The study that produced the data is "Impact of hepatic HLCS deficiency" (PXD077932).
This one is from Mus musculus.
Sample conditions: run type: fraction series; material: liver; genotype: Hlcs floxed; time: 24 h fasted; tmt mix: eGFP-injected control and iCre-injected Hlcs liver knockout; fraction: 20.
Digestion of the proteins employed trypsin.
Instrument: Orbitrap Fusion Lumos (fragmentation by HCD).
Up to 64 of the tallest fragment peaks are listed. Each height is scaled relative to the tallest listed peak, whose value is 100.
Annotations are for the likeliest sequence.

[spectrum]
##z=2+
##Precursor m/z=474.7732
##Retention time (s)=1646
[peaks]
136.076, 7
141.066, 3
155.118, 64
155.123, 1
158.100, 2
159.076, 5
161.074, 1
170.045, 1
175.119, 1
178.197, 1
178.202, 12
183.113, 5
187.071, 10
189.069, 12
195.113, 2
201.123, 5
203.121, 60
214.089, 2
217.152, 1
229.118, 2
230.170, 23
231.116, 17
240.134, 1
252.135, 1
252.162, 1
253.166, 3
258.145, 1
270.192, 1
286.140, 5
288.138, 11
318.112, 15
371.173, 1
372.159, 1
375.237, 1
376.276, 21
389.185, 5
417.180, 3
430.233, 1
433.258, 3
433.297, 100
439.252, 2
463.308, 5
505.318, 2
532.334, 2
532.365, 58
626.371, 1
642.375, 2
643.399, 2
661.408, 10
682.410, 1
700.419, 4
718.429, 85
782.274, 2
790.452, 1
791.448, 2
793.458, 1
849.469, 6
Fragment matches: internal GE-CO (159.076), internal MG-CO (161.074), internal GE (187.071), internal MG (189.069), internal EV-CO (201.123), a2 (203.121), internal EV (229.118), intact tag (230.170), b2 (231.116), internal GEV (286.140), b3 (288.138), internal MGE (318.112), y1 (376.276), a4 (389.185), b4 (417.180), y2 (433.297), y3 (532.365), y4-H2O (643.399), y4 (661.408), y5-H2O (700.419), y5 (718.429), y6 (849.469)
Proposed sequence: VMGEVGK(+229.16) (0.99)
Mods: a TMT 6/10/11-plex tag on K7; Theoretical neutral mass: 947.5313 Da; Share of listed intensity explained: 77%; Source protein: ATP-citrate synthase (Acly, Q91V92); Taxon: Mus musculus; Neutral mass: 947.532 Da; Stretches of unproven order: none